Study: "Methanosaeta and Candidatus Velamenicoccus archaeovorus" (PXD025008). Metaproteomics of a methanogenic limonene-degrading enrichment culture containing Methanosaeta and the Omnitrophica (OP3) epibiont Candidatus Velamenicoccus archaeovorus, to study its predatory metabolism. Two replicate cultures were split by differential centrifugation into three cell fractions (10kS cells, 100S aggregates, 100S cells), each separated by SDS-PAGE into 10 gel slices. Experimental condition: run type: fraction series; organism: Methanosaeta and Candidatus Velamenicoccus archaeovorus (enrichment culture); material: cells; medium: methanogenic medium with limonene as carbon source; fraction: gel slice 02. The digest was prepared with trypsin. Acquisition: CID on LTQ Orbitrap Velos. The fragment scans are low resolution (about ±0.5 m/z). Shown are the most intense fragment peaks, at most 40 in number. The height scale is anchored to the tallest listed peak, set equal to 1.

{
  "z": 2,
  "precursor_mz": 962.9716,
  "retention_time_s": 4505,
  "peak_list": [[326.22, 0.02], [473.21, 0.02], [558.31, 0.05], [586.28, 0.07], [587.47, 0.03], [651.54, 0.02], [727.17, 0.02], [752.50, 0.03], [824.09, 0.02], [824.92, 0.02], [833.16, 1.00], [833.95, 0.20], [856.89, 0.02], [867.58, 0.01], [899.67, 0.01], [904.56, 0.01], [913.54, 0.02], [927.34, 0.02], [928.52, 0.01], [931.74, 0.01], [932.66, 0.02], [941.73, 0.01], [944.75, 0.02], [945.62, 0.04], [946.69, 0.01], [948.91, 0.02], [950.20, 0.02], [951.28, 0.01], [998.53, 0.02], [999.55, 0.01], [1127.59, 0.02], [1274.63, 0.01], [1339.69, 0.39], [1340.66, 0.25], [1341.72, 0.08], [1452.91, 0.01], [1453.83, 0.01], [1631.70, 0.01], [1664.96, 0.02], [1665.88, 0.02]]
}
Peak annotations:
m/z 651.54: y5
m/z 752.50: y6 +T
m/z 867.58: y7 +D
m/z 1127.59: y9 +EM
m/z 1339.69: y11 +PD
m/z 727.17: y12++ +I
m/z 1664.96: y14 +PD
m/z 833.16: y14++
m/z 473.21: b4
m/z 586.28: b5 +I
m/z 927.34: b8 +PDE
m/z 1274.63: b11 +MDT
m/z 824.09: y14-H2O++
m/z 558.31: a5
m/z 587.47: b5 iso1
m/z 928.52: b8 iso1
m/z 1340.66: y11 iso1
m/z 1665.88: y14 iso1
First choice: FLPDIPDEMDTPFIFK 99%
Modifications: none
Chemical formula: C92H133N17O26S
Measured neutral mass: 1923.929 Da
Residues whose order the peaks leave open: F1-L2, P3-D4, P6-D7, P12-K16